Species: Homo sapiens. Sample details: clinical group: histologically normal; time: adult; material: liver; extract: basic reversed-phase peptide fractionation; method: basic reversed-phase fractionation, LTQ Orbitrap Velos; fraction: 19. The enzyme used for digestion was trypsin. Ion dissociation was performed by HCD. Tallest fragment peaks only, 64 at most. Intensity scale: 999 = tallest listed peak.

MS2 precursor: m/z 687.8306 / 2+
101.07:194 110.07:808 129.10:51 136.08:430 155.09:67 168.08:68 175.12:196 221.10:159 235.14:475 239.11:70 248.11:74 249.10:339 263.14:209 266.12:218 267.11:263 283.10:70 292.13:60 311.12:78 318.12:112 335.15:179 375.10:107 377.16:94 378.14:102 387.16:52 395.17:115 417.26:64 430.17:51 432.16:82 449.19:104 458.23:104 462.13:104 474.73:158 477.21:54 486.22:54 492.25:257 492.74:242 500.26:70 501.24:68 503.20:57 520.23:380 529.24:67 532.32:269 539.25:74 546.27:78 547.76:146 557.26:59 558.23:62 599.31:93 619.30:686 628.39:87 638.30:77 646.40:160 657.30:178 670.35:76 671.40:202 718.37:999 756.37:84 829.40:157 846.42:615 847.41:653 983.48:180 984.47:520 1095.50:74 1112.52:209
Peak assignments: 718.37 y6; 110.07 immonium H; 619.30 y5; 846.42 y7; 235.14 a2; 136.08 immonium Y; 520.23 y4; 267.11 internal Q(deam)H; 492.25 y8 2+; 266.12 internal HQ; 1112.52 y9; 263.14 b2; 175.12 y1; 101.07 immonium Q; 983.48 y8; 335.15 y2; 657.30 b5; 829.40 y7-NH3; 395.17 internal Q(deam)HQ; 318.12 y2-NH3; 449.19 y3; 756.37 b6; 432.16 y3-NH3; 638.30 y10 2+; 1095.50 y9-NH3; 239.11 internal Q(deam)H-CO; 501.24 a4; 529.24 b4; 558.23 internal YQ(deam)HQ; 503.20 y4-NH3; 430.17 internal YQ(deam)H
Ranked matches: {"VYQ(deam)HQVVANC(cam)R": "90%", "VYQHQ(deam)VVANC(cam)R": "5%"}
Chemical formula: C58H91N19O18S
Calculated monoisotopic mass: 1373.6510 Da
Explained intensity: 63%
Backbone bonds with an ion: 10 of 10
Protein match: Serine hydroxymethyltransferase, cytosolic (SHMT1, P34896)
Position in protein: 326-336